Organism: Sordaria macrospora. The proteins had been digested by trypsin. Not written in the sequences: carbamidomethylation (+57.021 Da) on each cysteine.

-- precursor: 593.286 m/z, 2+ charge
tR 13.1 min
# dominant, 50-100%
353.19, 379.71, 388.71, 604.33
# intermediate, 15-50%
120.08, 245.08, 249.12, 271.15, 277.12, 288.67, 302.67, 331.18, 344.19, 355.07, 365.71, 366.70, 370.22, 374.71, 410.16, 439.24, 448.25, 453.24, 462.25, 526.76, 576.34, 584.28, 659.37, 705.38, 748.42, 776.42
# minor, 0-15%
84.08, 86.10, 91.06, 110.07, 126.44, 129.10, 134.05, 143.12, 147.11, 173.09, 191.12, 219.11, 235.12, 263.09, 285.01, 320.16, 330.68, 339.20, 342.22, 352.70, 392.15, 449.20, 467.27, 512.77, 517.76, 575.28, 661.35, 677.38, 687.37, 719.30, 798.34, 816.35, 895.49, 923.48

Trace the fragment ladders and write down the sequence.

Precursor neutral mass is 1184.557 Da (m/z 593.286, charge state 2+).

Series: y; read from: C-terminus; start: water plus a proton (19.018):
y1 134.05: +115.03 = D
y2 263.09: +129.04 = E
y3 410.16: +147.07 = F
y? 719.30: +309.14 = a gap, left open
y? 816.35: +97.05 = P
Intact peptide (MH+) less the final y ion: 369.21 = a gap, left open

Start at 1.007 (a proton) and follow the b series from the N-terminus:
b? 271.15: +270.14 = maybe N + R; order not shown
b? 370.22: +99.07 = V
b? 467.27: +97.05 = P
b? 604.33: +137.06 = H
b? 705.38: +101.05 = T
b? 776.42: +71.04 = A
b? 923.48: +147.06 = F
Gap between the last b ion and the whole peptide (MH+, less water): 244.07 = maybe D + E, or M(+15.99) + P; order not shown

Result: [270.14 Da]VPHTAFED, incomplete where a mass is shown.

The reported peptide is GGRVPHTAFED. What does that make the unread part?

270.14 Da is GGR, whose residues add up to 270.144.
Calculated mass 1184.557 Da; observed 1184.557 Da.

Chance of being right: 99%
Peak assignments: {"110.07": "imm(H)", "120.08": "imm(F)", "134.05": "y1", "173.09": "internal-TA", "191.12": "internal-AF-CO", "219.11": "internal-AF", "235.12": "internal-PH", "245.08": "y2-H2O", "249.12": "internal-FE-CO", "263.09": "y2", "271.15": "b3", "277.12": "internal-FE", "302.67": "b6(2+)", "320.16": "internal-TAF", "342.22": "a4", "344.19": "b7-H2O(2+)", "353.19": "b7(2+)", "370.22": "b4", "379.71": "b8-H2O(2+)", "388.71": "b8(2+)", "392.15": "y3-H2O", "410.16": "y3", "449.20": "internal-TAFE", "453.24": "b9-H2O(2+)", "462.25": "b9(2+)", "467.27": "b5", "517.76": "b10-H2O(2+)", "526.76": "b10(2+)", "576.34": "a6", "584.28": "precursor-H2O(2+)", "604.33": "b6", "687.37": "b7-H2O", "705.38": "b7", "719.30": "y6", "748.42": "a8", "776.42": "b8", "798.34": "y7-H2O", "816.35": "y7", "895.49": "a9", "923.48": "b9"}